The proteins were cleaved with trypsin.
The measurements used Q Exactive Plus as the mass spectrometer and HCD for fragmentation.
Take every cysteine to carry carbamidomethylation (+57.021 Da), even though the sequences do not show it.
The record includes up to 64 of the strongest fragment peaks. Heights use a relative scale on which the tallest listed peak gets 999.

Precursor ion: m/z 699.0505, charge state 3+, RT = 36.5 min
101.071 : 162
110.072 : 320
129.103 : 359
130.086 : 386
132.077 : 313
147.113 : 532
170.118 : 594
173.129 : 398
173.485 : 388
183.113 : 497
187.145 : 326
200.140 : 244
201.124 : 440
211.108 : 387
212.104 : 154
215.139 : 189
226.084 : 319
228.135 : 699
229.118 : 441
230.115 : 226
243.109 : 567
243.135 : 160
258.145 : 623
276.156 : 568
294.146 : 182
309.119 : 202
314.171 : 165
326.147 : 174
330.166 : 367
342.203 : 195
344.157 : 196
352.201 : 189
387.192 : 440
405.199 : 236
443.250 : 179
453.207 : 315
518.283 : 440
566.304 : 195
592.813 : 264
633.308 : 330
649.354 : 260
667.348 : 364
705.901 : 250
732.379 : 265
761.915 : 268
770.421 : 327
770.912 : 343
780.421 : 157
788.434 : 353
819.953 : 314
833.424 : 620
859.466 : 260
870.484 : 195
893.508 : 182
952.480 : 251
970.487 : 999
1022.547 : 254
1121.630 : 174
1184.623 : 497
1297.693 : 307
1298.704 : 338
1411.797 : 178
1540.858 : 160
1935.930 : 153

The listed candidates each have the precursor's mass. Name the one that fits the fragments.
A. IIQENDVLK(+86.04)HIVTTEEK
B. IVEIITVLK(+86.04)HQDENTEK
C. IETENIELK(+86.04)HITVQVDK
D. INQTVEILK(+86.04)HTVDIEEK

INQTVEILK(+86.04)HTVDIEEK, option D. Ion matches (b and y): 3 for A, 3 for B, 2 for C and 17 for D.

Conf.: 90%
Matched peaks: 970.487 -> y8+, 228.135 -> b2+, 258.145 -> y2-H2O+, 833.424 -> y7+, 276.156 -> y2+, 243.109 -> int(NQ), 147.113 -> y1+, 1184.623 -> y9+, 183.113 -> int(TV-H2O), 229.118 -> int(VE), 387.192 -> y3-H2O+, 518.283 -> y4+, 201.124 -> int(TV), 173.129 -> int(TV-CO), 211.108 -> b2-NH3+, 130.086 -> y1-NH3+, 330.166 -> int(TVE), 667.348 -> b6-H2O+, 129.103 -> y1-H2O+, 1298.704 -> y10+ iso1, 633.308 -> y5+, 770.421 -> y12++, 110.072 -> immonium H, 453.207 -> int(HTVD), 819.953 -> y13++, 1297.693 -> y10+, 732.379 -> y6+, 592.813 -> y9++, 649.354 -> y10++, 952.480 -> y8-H2O+, 705.901 -> y11++, 200.140 -> a2+, 405.199 -> y3+, 230.115 -> int(QT), 344.157 -> int(NQT), 870.484 -> y14++, 342.203 -> int(VEI), 215.139 -> int(EI-CO), 352.201 -> int(K(+86.04)H), 893.508 -> b8-H2O+, 443.250 -> int(TVEI), 326.147 -> int(NQT-H2O), 101.071 -> immonium Q, 243.135 -> int(EI), 780.421 -> b7-H2O+, 212.104 -> int(QT-H2O)